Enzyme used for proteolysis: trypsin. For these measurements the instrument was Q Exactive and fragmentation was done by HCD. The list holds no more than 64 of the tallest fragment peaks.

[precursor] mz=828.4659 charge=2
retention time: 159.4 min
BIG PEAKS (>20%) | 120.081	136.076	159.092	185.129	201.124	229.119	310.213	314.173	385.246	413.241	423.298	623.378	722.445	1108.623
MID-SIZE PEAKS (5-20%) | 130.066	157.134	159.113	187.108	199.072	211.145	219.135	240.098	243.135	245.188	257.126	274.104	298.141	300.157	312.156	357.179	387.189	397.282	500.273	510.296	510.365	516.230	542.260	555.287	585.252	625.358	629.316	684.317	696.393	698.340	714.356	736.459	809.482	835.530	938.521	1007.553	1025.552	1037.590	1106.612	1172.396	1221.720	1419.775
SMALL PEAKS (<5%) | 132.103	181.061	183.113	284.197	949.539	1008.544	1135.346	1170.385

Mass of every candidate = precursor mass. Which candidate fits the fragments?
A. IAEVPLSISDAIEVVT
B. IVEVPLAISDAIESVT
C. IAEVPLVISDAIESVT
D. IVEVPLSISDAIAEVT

Answer: C
Matched b and y ions stand at 7 for A, 6 for B, 11 for C and 1 for D.

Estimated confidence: very high
Explained peaks: 157.134: a2, 159.113: int(SV-28), 185.129: b2, 187.108: int(SV), 201.124: y2-18, 211.145: int(PL), 219.135: y2, 229.119: int(EV), 243.135: int(IE), 274.104: int(SDA), 300.157: int(AEV), 310.213: int(VPL), 314.173: b3, 385.246: a4, 387.189: int(ISDA), 413.241: b4, 423.298: int(PLVI), 510.296: b5, 623.378: b6, 625.358: int(PLVISD), 722.445: b7, 835.530: b8, 1037.590: b10, 1108.623: b11, 1221.720: b12, 1419.775: b14-18